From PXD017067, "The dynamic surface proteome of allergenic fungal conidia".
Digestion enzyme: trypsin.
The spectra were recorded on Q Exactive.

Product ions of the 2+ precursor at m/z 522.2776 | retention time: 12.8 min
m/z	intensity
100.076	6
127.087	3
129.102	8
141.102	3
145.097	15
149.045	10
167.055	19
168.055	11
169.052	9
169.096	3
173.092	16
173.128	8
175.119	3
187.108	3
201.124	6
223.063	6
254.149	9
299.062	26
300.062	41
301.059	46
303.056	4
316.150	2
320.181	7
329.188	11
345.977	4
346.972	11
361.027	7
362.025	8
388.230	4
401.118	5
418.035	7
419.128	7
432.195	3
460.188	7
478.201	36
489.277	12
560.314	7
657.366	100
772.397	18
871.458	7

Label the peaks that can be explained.
  175.119 y1 +R
  388.230 y4 +GVG
  489.277 y5 +T
  560.314 y6 +A
  657.366 y7 +P
  329.188 y7^2
  772.397 y8 +D
  871.458 y9 +V
  173.092 b2 +AT
  320.181 y7-H2O^2
  254.149 b3-H2O
  145.097 a2
  141.102 internal-PA-CO
  169.096 internal-PA
  173.128 internal-TV-CO
  201.124 internal-TV
  316.150 internal-TVD

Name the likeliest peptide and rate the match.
{"ATVDPATGVGR": 0.99}